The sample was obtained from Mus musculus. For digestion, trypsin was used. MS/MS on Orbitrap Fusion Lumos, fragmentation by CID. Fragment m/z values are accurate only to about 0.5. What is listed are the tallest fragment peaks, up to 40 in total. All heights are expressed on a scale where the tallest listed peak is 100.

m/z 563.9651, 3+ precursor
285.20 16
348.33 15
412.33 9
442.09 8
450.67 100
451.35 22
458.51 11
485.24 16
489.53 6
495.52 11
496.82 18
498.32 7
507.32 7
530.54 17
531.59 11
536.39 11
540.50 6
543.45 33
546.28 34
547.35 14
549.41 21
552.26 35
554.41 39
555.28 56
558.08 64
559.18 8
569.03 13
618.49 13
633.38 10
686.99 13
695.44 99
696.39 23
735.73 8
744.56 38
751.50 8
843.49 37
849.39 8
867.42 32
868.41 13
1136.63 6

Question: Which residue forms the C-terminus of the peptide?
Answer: Lysine, K.

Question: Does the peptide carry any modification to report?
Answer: No, there is none to report.

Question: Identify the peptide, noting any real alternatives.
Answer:
* TTDHVPSEKPLPSGPK, almost certain

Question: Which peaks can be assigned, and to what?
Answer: 485.24 [y(5)+] | 695.44 [y(7)+] | 348.33 [y(7)++] | 412.33 [y(8)++] | 1136.63 [y(11)+] | 569.03 [y(11)++] | 618.49 [y(12)++] | 744.56 [y(14)++] | 496.82 [y(14)+++] | 530.54 [y(15)+++] | 554.41 [b(5)+] | 867.42 [b(8)+] | 498.32 [b(9)++] | 536.39 [b(5)-H2O+] | 633.38 [b(6)-H2O+] | 849.39 [b(8)-H2O+] | 489.53 [b(9)-H2O++] | 558.08 [precursor-H2O+++] | 696.39 [y(7)+ iso1] | 868.41 [b(8)+ iso1]

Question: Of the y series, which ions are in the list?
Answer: y5, y7, y8, y11, y12, y14 and y15.

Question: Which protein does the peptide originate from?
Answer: TBC domain-containing protein kinase-like protein (Tbck, Q8BM85), residues 169 to 184.

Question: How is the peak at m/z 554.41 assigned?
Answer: m/z 554.41 is labelled b(5)+, which refers to the first 5 residues (TTDHV), charge 1+.

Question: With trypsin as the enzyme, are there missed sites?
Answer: No.